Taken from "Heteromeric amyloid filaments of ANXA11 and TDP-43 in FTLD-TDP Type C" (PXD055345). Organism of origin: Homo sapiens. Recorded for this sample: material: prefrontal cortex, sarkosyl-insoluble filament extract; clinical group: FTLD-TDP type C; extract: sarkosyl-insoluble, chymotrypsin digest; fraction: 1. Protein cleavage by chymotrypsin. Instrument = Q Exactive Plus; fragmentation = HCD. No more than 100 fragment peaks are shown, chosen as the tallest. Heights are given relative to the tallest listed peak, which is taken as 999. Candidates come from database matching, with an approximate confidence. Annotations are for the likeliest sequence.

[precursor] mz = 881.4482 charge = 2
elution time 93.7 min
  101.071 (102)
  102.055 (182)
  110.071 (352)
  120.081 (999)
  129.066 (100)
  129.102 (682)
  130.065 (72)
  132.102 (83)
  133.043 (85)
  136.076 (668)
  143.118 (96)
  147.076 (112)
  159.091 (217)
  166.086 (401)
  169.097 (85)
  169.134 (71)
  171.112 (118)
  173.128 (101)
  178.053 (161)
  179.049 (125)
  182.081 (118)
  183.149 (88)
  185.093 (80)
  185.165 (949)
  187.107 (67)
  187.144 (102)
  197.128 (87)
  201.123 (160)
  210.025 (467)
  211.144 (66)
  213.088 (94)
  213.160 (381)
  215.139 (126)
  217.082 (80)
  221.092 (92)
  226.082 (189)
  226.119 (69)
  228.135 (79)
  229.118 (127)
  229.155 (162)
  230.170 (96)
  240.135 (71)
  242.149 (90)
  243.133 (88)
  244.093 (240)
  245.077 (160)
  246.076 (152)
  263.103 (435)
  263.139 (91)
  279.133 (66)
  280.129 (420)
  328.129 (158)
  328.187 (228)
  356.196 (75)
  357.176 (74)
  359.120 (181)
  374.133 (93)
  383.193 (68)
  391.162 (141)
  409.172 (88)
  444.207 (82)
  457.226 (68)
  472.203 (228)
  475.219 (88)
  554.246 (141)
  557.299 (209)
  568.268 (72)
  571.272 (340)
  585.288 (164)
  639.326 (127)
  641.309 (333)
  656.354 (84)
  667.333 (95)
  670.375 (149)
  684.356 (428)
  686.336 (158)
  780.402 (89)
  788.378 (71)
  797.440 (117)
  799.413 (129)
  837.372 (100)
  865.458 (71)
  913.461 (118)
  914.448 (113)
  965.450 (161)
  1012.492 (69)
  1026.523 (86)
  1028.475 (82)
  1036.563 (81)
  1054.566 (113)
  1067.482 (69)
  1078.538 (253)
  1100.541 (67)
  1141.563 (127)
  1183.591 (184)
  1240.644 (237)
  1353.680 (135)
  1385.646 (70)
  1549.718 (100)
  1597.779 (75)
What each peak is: y1 +F (166.086), y2 +N (280.129), y3 +E (409.172), y7 (837.372), y8 +K (965.450), y9 +L (1078.538), y13 (1549.718), b2 +VI (213.160), b3 +D (328.187), b4 +E (457.226), b5 +N (571.272), b6 +I (684.356), b7 +L (797.440), b9 +KE (1054.566), b11 +EG (1240.644), y2-17 (263.103), y3-18 (391.162), b5-17 (554.246), b6-17 (667.333), b7-17 (780.402), b9-18 (1036.563), a2 (185.165), ENI internal (357.176), DEN internal (359.120), KEEG internal (444.207), IDEN internal (472.203), immonium E (102.055), immonium F (120.081)
Top hit: VIDENILKEEGIENF
Posterior probability: 99%
Monoisotopic mass: 1760.8832 Da | Explained intensity: 42% | Bonds covered: 12 of 14 | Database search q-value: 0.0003 | Protein match: Hydroxysteroid dehydrogenase-like protein 2 (HSDL2, Q6YN16) | Organism: Homo sapiens